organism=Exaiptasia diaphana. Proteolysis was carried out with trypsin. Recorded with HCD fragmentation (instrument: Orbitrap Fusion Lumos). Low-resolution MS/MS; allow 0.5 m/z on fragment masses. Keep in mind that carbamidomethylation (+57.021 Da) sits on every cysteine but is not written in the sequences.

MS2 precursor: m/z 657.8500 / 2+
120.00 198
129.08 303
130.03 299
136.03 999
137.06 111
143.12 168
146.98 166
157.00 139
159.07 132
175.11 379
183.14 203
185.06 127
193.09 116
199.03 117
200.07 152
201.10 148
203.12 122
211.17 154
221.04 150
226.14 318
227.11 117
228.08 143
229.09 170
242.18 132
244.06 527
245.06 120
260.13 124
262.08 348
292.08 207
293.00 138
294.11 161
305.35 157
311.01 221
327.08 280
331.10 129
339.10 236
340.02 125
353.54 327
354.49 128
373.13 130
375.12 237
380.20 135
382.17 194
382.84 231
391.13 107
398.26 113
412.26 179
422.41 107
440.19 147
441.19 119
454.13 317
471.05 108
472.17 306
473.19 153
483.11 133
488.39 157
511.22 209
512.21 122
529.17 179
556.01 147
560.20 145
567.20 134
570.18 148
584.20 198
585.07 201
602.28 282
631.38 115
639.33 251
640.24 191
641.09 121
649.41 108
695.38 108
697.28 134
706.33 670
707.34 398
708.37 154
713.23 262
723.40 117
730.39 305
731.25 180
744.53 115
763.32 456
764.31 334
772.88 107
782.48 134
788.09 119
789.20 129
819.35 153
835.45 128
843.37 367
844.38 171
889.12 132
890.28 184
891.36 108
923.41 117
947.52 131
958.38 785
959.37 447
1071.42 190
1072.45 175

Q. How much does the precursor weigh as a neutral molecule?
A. The neutral mass is 1313.685 Da, from (m/z − 1.00728) × 2.

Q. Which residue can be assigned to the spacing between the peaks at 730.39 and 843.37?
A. The gap comes to 112.98. The residue that fits is leucine or isoleucine (L/I), residue mass 113.08.

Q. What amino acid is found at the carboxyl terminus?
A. K, lysine.

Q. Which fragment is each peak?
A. 146.98 [y1 +K], 262.08 [y2 +D], 375.12 [y3 +I], 602.28 [y5 +NI], 730.39 [y6 +Q], 843.37 [y7 +L], 958.38 [y8 +D], 244.06 [b2 +EN], 472.17 [b4 +ID], 713.23 [b6 +LQ], 129.08 [y1-H2O], 339.10 [b3-H2O], 454.13 [b4-H2O], 567.20 [b5-H2O], 923.41 [b8-NH3], 731.25 [y6 iso1], 844.38 [y7 iso1], 959.37 [y8 iso1]

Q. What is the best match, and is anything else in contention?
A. ENIDLQNIIDK
Probability correct: 0.99

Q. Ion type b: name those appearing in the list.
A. b2, b4 and b6.

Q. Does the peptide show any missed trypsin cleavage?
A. No missed cleavages.

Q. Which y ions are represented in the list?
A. y1, y2, y3, y5, y6, y7 and y8.

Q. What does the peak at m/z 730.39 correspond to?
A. You are looking at y6 at m/z 730.39, which corresponds to the last 6 residues (QNIIDK), charge 1+.